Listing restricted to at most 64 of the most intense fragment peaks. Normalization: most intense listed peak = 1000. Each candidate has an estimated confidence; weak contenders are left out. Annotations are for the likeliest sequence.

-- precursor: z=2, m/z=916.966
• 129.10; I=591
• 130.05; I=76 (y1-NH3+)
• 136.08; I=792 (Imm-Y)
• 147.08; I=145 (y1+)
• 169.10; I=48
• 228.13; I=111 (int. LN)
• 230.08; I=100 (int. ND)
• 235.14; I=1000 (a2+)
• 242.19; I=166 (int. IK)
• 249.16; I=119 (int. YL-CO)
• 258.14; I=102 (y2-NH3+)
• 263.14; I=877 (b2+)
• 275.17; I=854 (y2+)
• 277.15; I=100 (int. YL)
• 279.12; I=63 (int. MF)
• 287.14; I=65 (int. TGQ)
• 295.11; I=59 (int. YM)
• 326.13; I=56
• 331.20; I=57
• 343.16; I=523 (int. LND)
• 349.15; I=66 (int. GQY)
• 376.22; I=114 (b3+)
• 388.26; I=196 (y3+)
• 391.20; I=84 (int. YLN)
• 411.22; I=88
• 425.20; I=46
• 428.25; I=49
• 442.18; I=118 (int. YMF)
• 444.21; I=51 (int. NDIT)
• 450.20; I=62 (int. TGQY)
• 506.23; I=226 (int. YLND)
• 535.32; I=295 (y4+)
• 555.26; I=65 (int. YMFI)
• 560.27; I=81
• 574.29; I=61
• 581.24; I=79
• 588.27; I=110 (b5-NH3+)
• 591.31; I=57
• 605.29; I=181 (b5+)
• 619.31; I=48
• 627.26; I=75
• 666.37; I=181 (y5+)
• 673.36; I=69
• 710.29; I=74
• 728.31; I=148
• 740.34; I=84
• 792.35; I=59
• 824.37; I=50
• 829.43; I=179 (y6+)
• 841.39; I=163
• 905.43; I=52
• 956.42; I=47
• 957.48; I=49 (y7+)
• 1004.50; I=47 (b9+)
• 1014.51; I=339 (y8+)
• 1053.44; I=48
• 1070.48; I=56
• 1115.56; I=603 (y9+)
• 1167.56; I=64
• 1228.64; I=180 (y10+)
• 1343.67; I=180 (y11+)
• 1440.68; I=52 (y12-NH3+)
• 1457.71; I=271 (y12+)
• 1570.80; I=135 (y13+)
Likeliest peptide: VYLNDITGQYMFIKQ (confidence 0.99)
Molecular formula: C85H129N19O24S | Theoretical neutral mass: 1831.9179 Da | Intensity explained: 80% | Bond coverage: 13 of 14 | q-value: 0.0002 | Source protein: Outer membrane protein (PBR_0330, D8DXY1) | Location: 388-402

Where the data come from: Sample from Segatella baroniae B14. Proteolysis was carried out with trypsin. Note that the data were acquired on Q Exactive HF with HCD fragmentation.